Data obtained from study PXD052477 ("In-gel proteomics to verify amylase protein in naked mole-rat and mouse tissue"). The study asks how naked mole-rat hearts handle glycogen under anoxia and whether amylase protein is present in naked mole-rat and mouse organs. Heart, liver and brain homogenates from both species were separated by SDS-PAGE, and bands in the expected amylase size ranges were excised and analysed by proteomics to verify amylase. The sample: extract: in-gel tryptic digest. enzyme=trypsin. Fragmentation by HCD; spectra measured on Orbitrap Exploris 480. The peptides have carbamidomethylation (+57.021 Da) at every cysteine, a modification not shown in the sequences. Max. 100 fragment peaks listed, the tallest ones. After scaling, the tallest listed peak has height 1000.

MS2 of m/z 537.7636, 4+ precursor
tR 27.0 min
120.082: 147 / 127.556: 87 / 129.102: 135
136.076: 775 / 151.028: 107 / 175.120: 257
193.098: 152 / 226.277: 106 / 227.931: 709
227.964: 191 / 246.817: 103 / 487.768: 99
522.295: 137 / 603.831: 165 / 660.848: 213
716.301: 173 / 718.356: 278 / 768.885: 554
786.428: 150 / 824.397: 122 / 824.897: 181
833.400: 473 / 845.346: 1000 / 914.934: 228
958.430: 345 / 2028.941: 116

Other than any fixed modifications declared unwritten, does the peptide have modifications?
Nope.

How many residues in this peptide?
Length: 18 residues.

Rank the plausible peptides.
VGYYETDNYTRPSPAMKR
Conf.: high, 99%

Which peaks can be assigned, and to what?
175.120	y1+
786.428	y7+
522.295	y9++
603.831	y10++
660.848	y11++
718.356	y12++
768.885	y13++
833.400	y14++
914.934	y15++
824.397	y14-H2O++
824.897	y14-NH3++
129.102	a2+
136.076	Imm-Y

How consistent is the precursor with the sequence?
The calculated value is m/z 537.7599, and the resulting error is +6.8 ppm.